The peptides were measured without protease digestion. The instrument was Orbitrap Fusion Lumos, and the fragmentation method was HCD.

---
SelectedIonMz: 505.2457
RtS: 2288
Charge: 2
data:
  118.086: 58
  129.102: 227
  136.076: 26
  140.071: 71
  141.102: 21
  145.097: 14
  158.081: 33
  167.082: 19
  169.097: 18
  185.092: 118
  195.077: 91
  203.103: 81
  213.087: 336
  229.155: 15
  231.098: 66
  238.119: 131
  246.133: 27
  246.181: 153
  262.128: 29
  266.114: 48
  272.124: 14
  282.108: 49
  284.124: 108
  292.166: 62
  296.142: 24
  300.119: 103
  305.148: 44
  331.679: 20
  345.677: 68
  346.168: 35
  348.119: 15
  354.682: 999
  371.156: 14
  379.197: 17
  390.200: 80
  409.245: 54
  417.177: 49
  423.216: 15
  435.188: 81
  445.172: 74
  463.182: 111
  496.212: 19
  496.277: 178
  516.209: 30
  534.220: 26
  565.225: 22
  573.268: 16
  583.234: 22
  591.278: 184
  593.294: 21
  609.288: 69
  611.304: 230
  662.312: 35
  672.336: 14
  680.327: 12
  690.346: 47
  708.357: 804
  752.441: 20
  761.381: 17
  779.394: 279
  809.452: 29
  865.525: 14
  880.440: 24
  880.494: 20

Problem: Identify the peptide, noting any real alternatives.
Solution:
1) ETAPDSYKV: almost certain, 99%

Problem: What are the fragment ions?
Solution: y(1) = 118.086, y(2) = 246.181, y(3) = 409.245, y(4) = 496.277, y(5) = 611.304, y(6) = 708.357, y(6)^2 = 354.682, y(7) = 779.394, y(7)^2 = 390.200, y(8) = 880.440, b(2) = 231.098, y(2)-NH3 = 229.155, y(5)-H2O = 593.294, y(6)-H2O = 690.346, y(6)-H2O^2 = 345.677, y(6)-NH3^2 = 346.168, y(7)-H2O = 761.381, b(2)-H2O = 213.087, b(3)-H2O = 284.124, b(6)-H2O = 583.234, a(2) = 203.103, internal AP-CO = 141.102, internal AP = 169.097, internal PDS-H2O = 282.108, internal YK = 292.166, internal PDS = 300.119, internal APDS = 371.156, internal SYK = 379.197, internal PDSY = 463.182, internal PDSYK = 591.278, Y immonium = 136.076

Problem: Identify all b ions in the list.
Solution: b2.